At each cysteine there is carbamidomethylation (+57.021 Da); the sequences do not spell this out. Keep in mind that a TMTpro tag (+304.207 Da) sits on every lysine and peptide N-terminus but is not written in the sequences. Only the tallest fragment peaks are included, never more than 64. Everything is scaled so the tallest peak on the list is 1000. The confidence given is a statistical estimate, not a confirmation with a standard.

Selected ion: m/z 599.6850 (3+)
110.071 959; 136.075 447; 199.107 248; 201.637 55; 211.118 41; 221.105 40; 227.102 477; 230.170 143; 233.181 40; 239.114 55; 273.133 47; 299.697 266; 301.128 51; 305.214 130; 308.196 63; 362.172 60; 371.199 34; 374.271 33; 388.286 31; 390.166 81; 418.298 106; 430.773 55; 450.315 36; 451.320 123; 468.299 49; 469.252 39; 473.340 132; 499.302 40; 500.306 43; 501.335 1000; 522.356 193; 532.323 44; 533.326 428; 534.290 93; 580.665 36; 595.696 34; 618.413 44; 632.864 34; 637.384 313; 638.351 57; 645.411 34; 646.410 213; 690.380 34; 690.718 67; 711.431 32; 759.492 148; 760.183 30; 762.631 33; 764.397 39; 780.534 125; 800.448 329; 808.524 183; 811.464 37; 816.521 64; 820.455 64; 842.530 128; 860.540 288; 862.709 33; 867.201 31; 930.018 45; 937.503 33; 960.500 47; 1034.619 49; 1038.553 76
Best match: IDILTHYDAK
Certainty: confident
Modifications: only the fixed ones; Monoisotopic mass: 1796.0329 Da; Protein match: Phosphatidylinositol 5-phosphate 4-kinase type-2 alpha (PIP4K2A, P48426); Location: 358-367; Order not shown by the fragments: none
Annotation:
* 451.320 = y1
* 522.356 = y2
* 637.384 = y3
* 800.448 = y4
* 937.503 = y5
* 469.252 = y5++
* 1038.553 = y6
* 632.864 = y8++
* 690.380 = y9++
* 418.298 = b1
* 533.326 = b2
* 646.410 = b3
* 759.492 = b4
* 860.540 = b5
* 499.302 = b6++
* 638.351 = b8++
* 842.530 = b5-H2O
* 618.413 = a3
* 211.118 = int TH-CO
* 221.105 = int TH-H2O
* 239.114 = int TH
* 273.133 = int HY-CO
* 301.128 = int HY
* 110.071 = immonium H
* 136.075 = immonium Y
* 305.214 = whole tag

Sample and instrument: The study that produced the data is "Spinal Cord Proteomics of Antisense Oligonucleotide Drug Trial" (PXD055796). The specimen is from Homo sapiens. Recorded for this sample: run type: fraction series; material: spinal cord tissue; extract: high-pH reversed-phase peptide fraction; fraction: 06. Digestion: trypsin. Mass spectrometer: Orbitrap Astral. Fragmentation method: HCD.